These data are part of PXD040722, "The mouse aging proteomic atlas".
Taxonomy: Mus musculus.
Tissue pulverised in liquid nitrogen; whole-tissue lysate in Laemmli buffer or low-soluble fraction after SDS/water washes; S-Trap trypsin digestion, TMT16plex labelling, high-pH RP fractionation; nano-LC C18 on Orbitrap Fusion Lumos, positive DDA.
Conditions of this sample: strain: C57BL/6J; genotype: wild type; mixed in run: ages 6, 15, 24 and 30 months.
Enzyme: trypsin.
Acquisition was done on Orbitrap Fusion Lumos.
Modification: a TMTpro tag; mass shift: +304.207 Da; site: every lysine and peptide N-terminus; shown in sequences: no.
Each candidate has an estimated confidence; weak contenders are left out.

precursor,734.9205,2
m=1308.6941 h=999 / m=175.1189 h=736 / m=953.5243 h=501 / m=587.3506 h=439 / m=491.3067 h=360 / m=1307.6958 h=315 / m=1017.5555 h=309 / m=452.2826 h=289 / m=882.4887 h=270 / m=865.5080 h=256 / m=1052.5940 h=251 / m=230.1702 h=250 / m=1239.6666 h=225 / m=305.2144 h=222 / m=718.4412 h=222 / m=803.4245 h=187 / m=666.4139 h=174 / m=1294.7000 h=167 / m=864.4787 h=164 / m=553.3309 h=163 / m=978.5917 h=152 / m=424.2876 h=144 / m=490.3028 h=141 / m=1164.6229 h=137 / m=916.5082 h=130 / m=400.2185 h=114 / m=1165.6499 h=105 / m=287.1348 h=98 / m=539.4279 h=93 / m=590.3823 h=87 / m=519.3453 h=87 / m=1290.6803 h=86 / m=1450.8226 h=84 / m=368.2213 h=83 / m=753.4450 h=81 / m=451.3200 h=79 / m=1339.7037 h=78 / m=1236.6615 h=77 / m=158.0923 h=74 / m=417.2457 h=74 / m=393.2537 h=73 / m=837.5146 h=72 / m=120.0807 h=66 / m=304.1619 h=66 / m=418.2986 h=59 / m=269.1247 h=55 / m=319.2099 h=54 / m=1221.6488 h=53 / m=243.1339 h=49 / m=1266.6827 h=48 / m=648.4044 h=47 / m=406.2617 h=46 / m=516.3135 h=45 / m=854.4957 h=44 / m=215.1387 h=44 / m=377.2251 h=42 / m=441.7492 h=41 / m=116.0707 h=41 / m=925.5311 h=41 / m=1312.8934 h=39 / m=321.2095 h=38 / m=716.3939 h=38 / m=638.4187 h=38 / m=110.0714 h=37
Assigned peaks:
175.1189 → y1
304.1619 → y2
417.2457 → y3
516.3135 → y4
587.3506 → y5
716.3939 → y6
803.4245 → y7
916.5082 → y8
1017.5555 → y9
452.2826 → b1
553.3309 → b2
666.4139 → b3
753.4450 → b4
882.4887 → b5
953.5243 → b6
1052.5940 → b7
158.0923 → y1-17
287.1348 → y2-17
400.2185 → y3-17
648.4044 → b3-18
864.4787 → b5-18
424.2876 → a1
638.4187 → a3
854.4957 → a5
925.5311 → a6
215.1387 → int(TI)
243.1339 → int(LE)
120.0807 → F immonium
305.2144 → cleaved tag
Call: FTISEAVLER (99%)
Formula: C60[13C]7H110N14[15N]2O20
Theoretical neutral mass: 1467.8258 Da
Precursor error: +0.5 ppm
Share of listed intensity explained: 51%
Species: Mus musculus
Residues the ladder does not order: none